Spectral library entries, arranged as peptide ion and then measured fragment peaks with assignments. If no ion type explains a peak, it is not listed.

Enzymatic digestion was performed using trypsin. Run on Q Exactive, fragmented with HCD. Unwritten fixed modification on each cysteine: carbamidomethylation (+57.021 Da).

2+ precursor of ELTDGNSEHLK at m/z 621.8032
```
215.14: 100 a2
899.42: 76 y8
1000.47: 71 y9
500.74: 47 y9^2
243.13: 31 b2
784.40: 29 y7
147.11: 27 y1
450.22: 26 y8^2
217.08: 22 TD internal
397.26: 18 y3
326.17: 18 b3-H2O
129.10: 17 y1-H2O
225.12: 17 b2-H2O
612.80: 16 precursor-H2O^2
491.74: 13 y9-H2O^2
260.20: 12 y2
727.37: 12 y6
392.70: 12 y7^2
130.09: 11 y1-NH3
```
Certainty: very high, 99%

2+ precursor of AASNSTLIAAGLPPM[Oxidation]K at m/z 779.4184
```
488.25: 100 y4
424.26: 28 y4-CH4SO
800.43: 27 y8
913.52: 22 y9
729.40: 17 y7
658.36: 12 y6
143.08: 11 b2
736.44: 10 y8-CH4SO
1026.61: 10 y10
391.20: 8 y3
849.52: 8 y9-CH4SO
212.10: 8 b3-H2O
202.08: 7 SN internal
1127.65: 7 y11
627.31: 6 b7-H2O
147.11: 6 y1
227.18: 6 LI internal
770.42: 6 precursor-H2O^2
115.09: 6 a2
470.24: 5 y4-H2O
```
Certainty: very high, 99%

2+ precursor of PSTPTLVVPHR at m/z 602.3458
```
918.55: 100 y8
268.13: 43 b3-H2O
409.23: 34 y3
167.08: 33 b2-H2O
607.37: 31 y5
508.30: 23 y4
501.30: 22 y9-H2O^2
459.78: 21 y8^2
720.45: 20 y6
175.12: 18 y1
821.50: 18 y7
1106.63: 17 y10
185.09: 17 b2
286.14: 13 b3
1019.61: 10 y9
157.10: 9 a2
510.31: 8 y9^2
199.11: 8 TP internal
411.26: 6 PTLV internal
171.11: 6 TP-CO internal
110.07: 5 immonium H
312.19: 5 PTL internal
```
Certainty: very high, 99%

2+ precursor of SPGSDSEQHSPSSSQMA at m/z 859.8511
```
1012.40: 100 b10
741.30: 94 b15-NH3^2
740.80: 92 b15-H2O^2
749.81: 83 b15^2
707.30: 69 y7
157.10: 66 a2
221.10: 65 y2
925.37: 61 b9
104.05: 52 immonium M
185.09: 49 b2
216.10: 44 SQ internal
685.78: 43 b14^2
444.18: 41 b5
101.07: 39 immonium Q
676.77: 35 b14-H2O^2
242.12: 34 b3
633.26: 31 b13-H2O^2
1498.61: 30 b15
1352.54: 29 b14-H2O
815.33: 29 b16^2
642.26: 29 b13^2
1196.49: 28 b12
794.34: 26 y8
1283.52: 25 b13
994.40: 25 b10-H2O
```
Certainty: very high, 99%